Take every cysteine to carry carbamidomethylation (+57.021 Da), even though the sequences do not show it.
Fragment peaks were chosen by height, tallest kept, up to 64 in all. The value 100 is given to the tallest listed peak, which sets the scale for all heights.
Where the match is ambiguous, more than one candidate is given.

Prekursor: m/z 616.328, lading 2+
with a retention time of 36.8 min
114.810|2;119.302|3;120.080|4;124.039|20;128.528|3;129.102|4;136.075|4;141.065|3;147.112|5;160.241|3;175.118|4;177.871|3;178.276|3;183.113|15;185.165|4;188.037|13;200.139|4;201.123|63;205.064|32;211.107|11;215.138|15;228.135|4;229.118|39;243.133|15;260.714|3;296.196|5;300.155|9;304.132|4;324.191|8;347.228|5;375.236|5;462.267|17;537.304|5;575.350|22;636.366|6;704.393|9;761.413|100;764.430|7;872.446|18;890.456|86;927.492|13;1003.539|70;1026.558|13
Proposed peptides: {"EVIEGELSSLR": "99%"}
Molecular formula: C52H90N14O20; Intensity explained: 72%; Bonds covered: 8 of 10; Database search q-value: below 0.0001; Measured neutral mass: 1230.641 Da
Fragment annotation:
175.118	y1
201.123	a2
211.107	b2-H2O
215.138	internal-IE-CO
229.118	b2
243.133	internal-IE
300.155	internal-IEG
324.191	b3-H2O
375.236	y3
462.267	y4
575.350	y5
704.393	y6
761.413	y7
872.446	y8-H2O
890.456	y8
1003.539	y9

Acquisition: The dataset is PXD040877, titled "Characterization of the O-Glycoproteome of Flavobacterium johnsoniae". Sample origin: Flavobacterium johnsoniae UW101. Sample conditions: strain: UW101; extract: SDS-PAGE gel bands, trypsin digest. Enzyme used for proteolysis: trypsin. Instrument of acquisition: Orbitrap Fusion Lumos.